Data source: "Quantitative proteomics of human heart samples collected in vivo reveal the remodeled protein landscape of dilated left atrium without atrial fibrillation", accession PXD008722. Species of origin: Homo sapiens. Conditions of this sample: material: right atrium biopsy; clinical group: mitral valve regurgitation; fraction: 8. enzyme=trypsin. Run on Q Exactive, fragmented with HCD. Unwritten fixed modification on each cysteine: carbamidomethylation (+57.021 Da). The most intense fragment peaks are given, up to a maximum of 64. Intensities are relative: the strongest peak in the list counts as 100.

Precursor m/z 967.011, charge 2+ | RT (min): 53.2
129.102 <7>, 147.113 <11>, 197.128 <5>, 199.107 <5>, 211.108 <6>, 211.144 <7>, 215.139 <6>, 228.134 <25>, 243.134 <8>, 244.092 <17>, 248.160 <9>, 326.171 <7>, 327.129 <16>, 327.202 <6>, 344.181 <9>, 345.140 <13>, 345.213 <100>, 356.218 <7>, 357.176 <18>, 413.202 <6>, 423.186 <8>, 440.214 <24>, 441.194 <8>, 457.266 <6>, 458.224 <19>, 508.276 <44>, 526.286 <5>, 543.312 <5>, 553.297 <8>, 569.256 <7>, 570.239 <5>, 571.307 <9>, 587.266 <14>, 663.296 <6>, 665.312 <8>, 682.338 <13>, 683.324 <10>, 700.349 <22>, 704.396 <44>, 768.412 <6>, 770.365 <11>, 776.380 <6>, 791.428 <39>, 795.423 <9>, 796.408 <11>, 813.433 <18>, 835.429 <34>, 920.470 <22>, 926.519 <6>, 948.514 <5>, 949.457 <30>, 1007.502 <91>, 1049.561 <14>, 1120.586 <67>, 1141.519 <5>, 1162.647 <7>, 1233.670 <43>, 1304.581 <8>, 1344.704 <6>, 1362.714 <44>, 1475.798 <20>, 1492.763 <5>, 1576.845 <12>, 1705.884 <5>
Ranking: {"INETLELLSESPVYPTK": 0.99}
Mods: none; Monoisotopic mass: 1932.0092 Da; Share of listed intensity explained: 82%; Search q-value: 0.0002; Protein: Titin (TTN, Q8WZ42); Organism: Homo sapiens; Stretches of unproven order: I1-N2, P12-V13
Fragment annotation:
129.102 <7> [y1-H2O+], 147.113 <11> [y1+], 197.128 <5> [internal PV], 199.107 <5> [internal PT], 211.108 <6> [b2-NH3+], 211.144 <7> [none], 215.139 <6> [internal TL], 228.134 <25> [b2+], 243.134 <8> [internal LE], 244.092 <17> [internal NE], 248.160 <9> [y2+], 326.171 <7> [internal ETL-H2O], 327.129 <16> [internal NET-H2O], 327.202 <6> [y3-H2O+], 344.181 <9> [internal ETL], 345.140 <13> [internal NET], 345.213 <100> [y3+], 356.218 <7> [internal LEL], 357.176 <18> [b3+], 413.202 <6> [internal ESPV], 423.186 <8> [none], 440.214 <24> [b4-H2O+], 441.194 <8> [b4-NH3+], 457.266 <6> [internal TLEL], 458.224 <19> [b4+], 508.276 <44> [y4+], 526.286 <5> [none], 543.312 <5> [a5+], 553.297 <8> [b5-H2O+], 569.256 <7> [none], 570.239 <5> [none], 571.307 <9> [b5+], 587.266 <14> [none], 663.296 <6> [none], 665.312 <8> [none], 682.338 <13> [b6-H2O+], 683.324 <10> [b6-NH3+], 700.349 <22> [b6+], 704.396 <44> [y6+], 768.412 <6> [none], 770.365 <11> [none], 776.380 <6> [none], 791.428 <39> [y7+], 795.423 <9> [b7-H2O+], 796.408 <11> [b7-NH3+], 813.433 <18> [b7+], 835.429 <34> [none], 920.470 <22> [y8+], 926.519 <6> [b8+], 948.514 <5> [none], 949.457 <30> [none], 1007.502 <91> [y9+], 1049.561 <14> [none], 1120.586 <67> [y10+], 1141.519 <5> [none], 1162.647 <7> [none], 1233.670 <43> [y11+], 1304.581 <8> [none], 1344.704 <6> [y12-H2O+], 1362.714 <44> [y12+], 1475.798 <20> [y13+], 1492.763 <5> [none], 1576.845 <12> [y14+], 1705.884 <5> [y15+]